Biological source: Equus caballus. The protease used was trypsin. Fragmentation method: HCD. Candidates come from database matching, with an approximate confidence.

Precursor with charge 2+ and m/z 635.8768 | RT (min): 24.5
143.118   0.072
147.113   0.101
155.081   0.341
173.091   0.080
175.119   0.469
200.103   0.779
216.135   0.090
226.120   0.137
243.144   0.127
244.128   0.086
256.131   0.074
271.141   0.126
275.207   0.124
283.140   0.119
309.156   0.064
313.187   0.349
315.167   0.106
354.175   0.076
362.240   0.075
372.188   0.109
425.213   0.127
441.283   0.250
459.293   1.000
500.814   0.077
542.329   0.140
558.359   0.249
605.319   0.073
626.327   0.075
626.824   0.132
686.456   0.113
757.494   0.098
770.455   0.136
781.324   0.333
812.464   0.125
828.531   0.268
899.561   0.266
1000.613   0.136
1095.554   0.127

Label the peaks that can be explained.
y1 147.113; int. AT-H2O 155.081; int. AT 173.091; b3 200.103; int. SK 216.135; int. AAT-H2O 226.120; a4 243.144; int. AAT 244.128; b4 271.141; y2 275.207; int. PSK 313.187; int. AAAT 315.167; b5-H2O 354.175; y3 362.240; b5 372.188; b6-H2O 425.213; y4-H2O 441.283; y4 459.293; y10 2+ 500.814; y5 558.359; y6 686.456; y7 757.494; b10 812.464; y8 828.531; y9 899.561; y10 1000.613

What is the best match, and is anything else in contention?
GAAATAAAKVPSKK
Reliability: high, 99%